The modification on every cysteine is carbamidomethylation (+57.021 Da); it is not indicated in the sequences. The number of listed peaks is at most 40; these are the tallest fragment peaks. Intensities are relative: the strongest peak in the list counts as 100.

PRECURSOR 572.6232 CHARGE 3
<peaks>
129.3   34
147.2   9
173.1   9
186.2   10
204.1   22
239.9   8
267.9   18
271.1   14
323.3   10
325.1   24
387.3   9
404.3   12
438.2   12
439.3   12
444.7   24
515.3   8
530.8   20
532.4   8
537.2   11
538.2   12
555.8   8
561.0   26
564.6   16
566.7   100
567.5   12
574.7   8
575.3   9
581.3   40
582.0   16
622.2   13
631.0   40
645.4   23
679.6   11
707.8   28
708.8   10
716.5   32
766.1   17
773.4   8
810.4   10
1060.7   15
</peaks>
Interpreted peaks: {"precursor-H2O+++": 566.7, "y12++": 631.0, "y11++": 581.3, "y1-H2O": 129.3, "y14++": 716.5, "b4-NH3": 325.1, "y8++": 444.7, "y6": 645.4, "y2": 204.1, "y10++": 530.8, "y15++": 766.1, "y10": 1060.7, "b5-H2O": 438.2, "y4": 404.3, "b6-NH3": 538.2, "b6-H2O": 537.2, "b2 or y2-H2O": 186.2, "b9-H2O": 810.4, "y6++": 323.3, "y7++ or y4-NH3": 387.3, "y1": 147.2, "y5-NH3": 515.3, "y5": 532.4, "y7": 773.4}
Match: QGVGNVTGN[Deamidated]DKLQAEGK (0.98)
Modifications: deamidation on N9 | Error: -0.5 ppm | Matched intensity: 70% | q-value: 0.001 | Species: Methylorubrum extorquens | Order not shown by the fragments: Q1-G2, G4-N5, G8-N9, A14-E15

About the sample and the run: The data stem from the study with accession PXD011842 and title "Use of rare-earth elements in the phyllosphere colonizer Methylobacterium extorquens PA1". Sample origin: Methylorubrum extorquens PA1. Recorded for this sample: strain: PA1; material: bacterial cells; setting: in planta (Arabidopsis thaliana phyllosphere). Protease: trypsin. For these measurements the instrument was Orbitrap Fusion and fragmentation was done by HCD. Fragment m/z values are accurate only to about 0.5.